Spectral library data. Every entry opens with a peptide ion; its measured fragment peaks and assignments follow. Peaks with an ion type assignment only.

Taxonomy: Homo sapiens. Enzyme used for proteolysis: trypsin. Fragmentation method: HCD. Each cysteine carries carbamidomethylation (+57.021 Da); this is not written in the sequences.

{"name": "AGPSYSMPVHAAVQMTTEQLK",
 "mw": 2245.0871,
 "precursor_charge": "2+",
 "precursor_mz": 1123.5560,
 "x": [260.197,295.139,334.186,370.244,371.230,388.255,435.189,458.205,499.287,517.300,545.238,563.248,618.344,676.276,678.853,694.286,719.403,850.430,856.906,885.961,920.918,961.452,967.467,978.502,993.943,1027.472,1051.010,1059.521,1077.572,1098.507,1114.540,1115.044,1148.600,1169.536,1219.640,1268.603,1356.695,1396.666,1552.816,1553.820,1683.854,1770.883],
 "intensity": [148,74,38,70,60,155,51,156,48,64,72,63,171,137,51,87,77,146,53,90,55,65,49,161,54,175,58,145,178,145,128,268,357,60,288,157,298,66,890,1000,70,162],
 "ion": ["y2","b4-18","internal PVH","y3-18","y3-17","y3","internal PSYS","b5-18","y4-18","y4","b6-18","b6","y5","b7-18","y12(2+)","b7","y6","y7","b17-17(2+)","y16(2+)","b18-18(2+)","y8-17","y17(2+)","y8","b19(2+)","b10","y19-17(2+)","y19(2+)","y9","b11","prec-18(2+)","prec-17(2+)","y10","b12","y11","b13","y12","b14","y14","y14 iso1","y15","y16"]}
Estimated confidence: confident

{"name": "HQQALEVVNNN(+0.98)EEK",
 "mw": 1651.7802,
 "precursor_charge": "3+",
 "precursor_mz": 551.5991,
 "x": [110.071,129.102,130.086,147.112,197.595,233.113,243.133,249.098,258.143,266.123,276.154,289.655,376.171,387.187,394.181,465.219,520.227,578.304,634.274,679.351,690.324,707.344,730.296,731.283,748.308,788.403,789.390,806.415,830.341,847.383,946.442],
 "intensity": [95,122,35,61,52,101,39,41,105,191,37,45,152,50,263,640,32,348,127,50,87,1000,51,216,629,53,96,346,49,271,139],
 "ion": ["imm(H)","y1-18","y1-17","y1","b3(2+)","b4(2+)","internal LE","b2-17","y2-18","b2","y2","b5(2+)","b3-18","y3-18","b3","b4","y4","b5","y5","a6","b6-17","b6","y6-18","y6-17","y6","b7-18","b7-17","b7","y7-17","y7","y8"]}
Estimated confidence: fairly confident
Runners-up: HQQALEVVNN(+0.98)NEEK (doubtful)

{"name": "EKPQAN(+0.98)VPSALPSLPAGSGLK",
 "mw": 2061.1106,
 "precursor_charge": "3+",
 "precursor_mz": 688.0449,
 "x": [157.098,167.082,185.093,226.119,238.119,240.135,256.129,258.145,280.166,298.176,313.152,317.218,369.215,370.172,404.251,412.182,455.263,461.273,463.770,465.243,483.256,511.252,532.309,611.352,629.363,651.314,652.300,669.322,742.446,750.378,768.388,829.476,908.526,926.531,934.463,952.473,1005.505,1023.513,1039.623,1118.594,1136.600,1294.741],
 "intensity": [95,235,143,37,128,69,91,39,111,48,25,43,54,37,50,143,81,135,128,32,157,198,66,69,1000,33,33,64,148,142,204,207,64,942,92,35,73,214,30,33,81,25],
 "ion": ["internal PS-28","internal PS-18","internal PS","internal PQ","internal PSA-18","b2-18","internal PSA","b2","internal LPS-18","internal LPS","internal PAGS","y3","internal PSAL","internal PAGSG","y4","internal PQAN(+0.98)","a4","y5","y10(2+)","b4-18","b4","internal PQAN(+0.98)V","y6","y7-18","y7","b6-18","b6-17","b6","y8","b7-18","b7","y9","y10-18","y10","b9-18","b9","b10-18","b10","y11","b11-18","b11","y14"]}
Estimated confidence: fairly confident

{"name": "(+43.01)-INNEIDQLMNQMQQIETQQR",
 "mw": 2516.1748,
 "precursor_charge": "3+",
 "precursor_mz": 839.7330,
 "x": [101.071,104.053,129.102,157.097,175.119,226.082,229.093,243.108,244.093,246.090,271.139,303.177,357.176,358.136,368.156,374.149,385.183,431.235,471.219,472.202,487.233,497.197,502.208,506.762,514.225,532.283,627.310,636.312,643.317,661.326,774.410,884.462,885.449,902.469,966.450,983.478,1012.511,1013.500,1030.526,1144.539,1161.567,1289.625,1403.667,1534.708],
 "intensity": [108,134,936,249,158,90,207,130,312,57,90,241,301,374,99,123,150,225,183,49,61,129,51,95,520,522,97,65,74,1000,677,65,77,602,92,137,70,112,627,82,323,89,130,72],
 "ion": ["imm(Q)","imm(M)","a1","b1","y1","internal NE-18","internal NN","internal NQ","internal NE","internal MN","b2","y2","internal NEI","internal NNE","b3-17","internal MNQ","b3","y3","internal NNEI","internal NEID","internal QLMN","b4-17","internal NQMQ","y8-18(2+)","b4","y4","b5","y10-18(2+)","y5-18","y5","y6","y7-18","y7-17","y7","b8-17","b8","y8-18","y8-17","y8","y9-17","y9","y10","y11","y12"]}
Estimated confidence: confident